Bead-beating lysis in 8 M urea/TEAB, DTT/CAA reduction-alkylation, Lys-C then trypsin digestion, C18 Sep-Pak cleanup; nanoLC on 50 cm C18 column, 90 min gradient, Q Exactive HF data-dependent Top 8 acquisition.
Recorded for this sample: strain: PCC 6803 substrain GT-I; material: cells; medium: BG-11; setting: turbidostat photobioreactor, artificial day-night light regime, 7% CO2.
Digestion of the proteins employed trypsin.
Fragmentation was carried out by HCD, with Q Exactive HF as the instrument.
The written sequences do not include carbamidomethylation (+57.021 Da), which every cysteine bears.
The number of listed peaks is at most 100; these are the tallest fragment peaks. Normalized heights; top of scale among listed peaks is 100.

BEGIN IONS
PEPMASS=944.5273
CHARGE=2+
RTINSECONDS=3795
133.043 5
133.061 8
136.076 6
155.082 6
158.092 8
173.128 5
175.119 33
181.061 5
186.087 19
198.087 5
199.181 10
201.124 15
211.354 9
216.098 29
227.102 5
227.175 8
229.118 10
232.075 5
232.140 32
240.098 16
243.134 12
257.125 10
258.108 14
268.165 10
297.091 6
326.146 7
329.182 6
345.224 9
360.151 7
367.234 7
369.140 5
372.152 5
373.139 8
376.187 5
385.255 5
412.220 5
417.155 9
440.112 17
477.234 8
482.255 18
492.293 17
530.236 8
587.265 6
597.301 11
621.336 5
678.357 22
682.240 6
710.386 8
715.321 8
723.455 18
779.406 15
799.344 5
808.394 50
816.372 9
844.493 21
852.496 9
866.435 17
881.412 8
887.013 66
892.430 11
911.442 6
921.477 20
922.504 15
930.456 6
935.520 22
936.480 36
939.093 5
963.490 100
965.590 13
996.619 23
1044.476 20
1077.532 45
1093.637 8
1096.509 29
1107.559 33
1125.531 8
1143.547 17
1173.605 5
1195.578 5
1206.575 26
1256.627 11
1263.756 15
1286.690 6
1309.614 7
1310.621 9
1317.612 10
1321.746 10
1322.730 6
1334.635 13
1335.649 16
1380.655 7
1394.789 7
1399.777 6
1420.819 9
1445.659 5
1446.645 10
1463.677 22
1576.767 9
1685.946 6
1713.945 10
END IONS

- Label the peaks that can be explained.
  - 158.092: y1-NH3+
- 175.119: y1+
- 201.124: a2+
- 229.118: b2+
- 376.187: b3+
- 477.234: b4+
- 887.013: y16++
- 892.430: b8+
- 935.520: precursor-H2O++
- 996.619: y9+
- 1173.605: b11+
- 1263.756: y12-NH3+
- 1286.690: b12+
- 1394.789: y13-NH3+
- 1399.777: b13+
- 1685.946: a16+
- 1713.945: b16+

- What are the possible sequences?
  {"DIFTMGARPIAILNSLR": "99%"}

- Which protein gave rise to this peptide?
  Phosphoribosylformylglycinamidine synthase subunit PurL (purL, P72644), residues 114 to 130.